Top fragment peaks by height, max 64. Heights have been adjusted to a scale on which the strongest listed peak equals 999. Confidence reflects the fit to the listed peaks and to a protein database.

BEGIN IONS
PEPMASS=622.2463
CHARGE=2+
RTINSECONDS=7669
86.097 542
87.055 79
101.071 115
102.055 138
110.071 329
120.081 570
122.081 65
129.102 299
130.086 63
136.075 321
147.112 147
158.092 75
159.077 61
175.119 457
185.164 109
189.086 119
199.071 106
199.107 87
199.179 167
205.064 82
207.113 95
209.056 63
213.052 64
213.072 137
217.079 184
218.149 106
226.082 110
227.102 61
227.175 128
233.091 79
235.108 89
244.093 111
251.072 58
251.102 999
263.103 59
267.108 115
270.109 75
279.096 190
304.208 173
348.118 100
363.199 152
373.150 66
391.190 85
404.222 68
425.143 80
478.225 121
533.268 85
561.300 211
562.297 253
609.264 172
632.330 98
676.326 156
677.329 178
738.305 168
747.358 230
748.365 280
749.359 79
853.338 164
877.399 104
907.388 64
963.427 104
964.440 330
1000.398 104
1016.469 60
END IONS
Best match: ENFDEMDTSR - confident
Mods: none
Formula: C49H74N14O22S
Calculated mass: 1242.4823 Da
Mass error: -3.4 ppm
Intensity explained: 24%
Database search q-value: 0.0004
Source protein: Tubulin gamma chain (TUBG1, U3DLB8)
Residues: 416-425
Ion assignments:
* 175.119 = y(1)+ +R
* 363.199 = y(3)+ +TS
* 478.225 = y(4)+ +D
* 609.264 = y(5)+ +M
* 738.305 = y(6)+ +E
* 853.338 = y(7)+ +D
* 1000.398 = y(8)+ +F
* 244.093 = b(2)+ +EN
* 158.092 = y(1)-NH3+
* 226.082 = b(2)-H2O+
* 373.150 = b(3)-H2O+
* 102.055 = a(1)+
* 87.055 = imm(N)
* 120.081 = imm(F)
Further peaks fit a co-eluting peptide: DYSEADGLSER [z=2] - b(2)+ 279.096, y(3)+ 391.190, y(5)+ 561.300, y(6)+ 676.326, y(7)+ 747.358

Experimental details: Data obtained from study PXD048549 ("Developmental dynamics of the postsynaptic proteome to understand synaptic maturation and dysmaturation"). Organisms in this study: Callithrix jacchus and Mus musculus. Postsynaptic density purified by differential and sucrose gradient centrifugation; reduction, carboxymethylation, desalting, trypsin digestion; nano-LC C18 250 min gradient on Q Exactive HF-X, positive mode, top-10 data-dependent acquisition, label-free quantification. Conditions of this sample: health: normal; time: adult; extract: postsynaptic density fraction. Digestion enzyme: trypsin. The instrument in this experiment was Q Exactive HF-X; ions were fragmented by HCD.